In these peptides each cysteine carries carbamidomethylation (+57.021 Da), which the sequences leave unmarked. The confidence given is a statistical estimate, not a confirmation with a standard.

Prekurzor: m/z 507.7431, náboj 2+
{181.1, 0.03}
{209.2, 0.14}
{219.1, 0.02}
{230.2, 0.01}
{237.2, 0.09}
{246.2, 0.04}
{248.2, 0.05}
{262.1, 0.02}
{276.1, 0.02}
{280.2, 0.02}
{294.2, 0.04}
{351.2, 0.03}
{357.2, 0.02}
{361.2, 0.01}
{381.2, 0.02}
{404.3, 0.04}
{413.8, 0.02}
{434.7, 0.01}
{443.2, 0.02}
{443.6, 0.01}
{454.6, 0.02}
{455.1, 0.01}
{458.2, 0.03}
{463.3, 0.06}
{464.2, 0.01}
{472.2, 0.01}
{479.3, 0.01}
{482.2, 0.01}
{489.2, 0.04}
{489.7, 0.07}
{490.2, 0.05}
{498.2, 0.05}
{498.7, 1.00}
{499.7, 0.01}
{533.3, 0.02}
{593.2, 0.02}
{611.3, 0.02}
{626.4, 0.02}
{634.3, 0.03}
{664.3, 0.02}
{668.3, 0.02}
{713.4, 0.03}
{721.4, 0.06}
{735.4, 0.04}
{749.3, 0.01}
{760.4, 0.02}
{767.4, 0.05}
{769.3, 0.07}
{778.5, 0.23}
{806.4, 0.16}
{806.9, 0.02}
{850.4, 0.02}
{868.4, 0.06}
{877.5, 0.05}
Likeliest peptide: (+27.99)-AHGSTEGVTK, probability 85%
PTMs: formylation on the N-terminus
Mass error: -6.0 ppm
Share of listed intensity explained: 61%
Backbone bonds with an ion: 7 of 9
From protein: Phosphoglycerate kinase (AB1Y20_022475, A0AB34JJ34)
Species: Prymnesium parvum
Order taken from the database: T5-E6, G7-V8
Fragment matches: 498.7 [p-H2O²⁺]; 778.5 [y8]; 209.2 [a2]; 237.2 [b2]; 721.4 [y7]; 868.4 [b9]; 767.4 [b8]; 248.2 [y2]; 404.3 [y4]; 294.2 [b3]; 634.3 [y6]; 458.2 [y9²⁺]; 850.4 [b9-H2O]

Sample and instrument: Organism(s): Prymnesium parvum. The sample: strain: 12B1; material: lyophilized cell pellet; extract: tryptic peptides (urea/SDS lysate). The digestion used trypsin. The measurements used Orbitrap Fusion as the mass spectrometer and CID for fragmentation. Fragment tolerance: 0.5 m/z.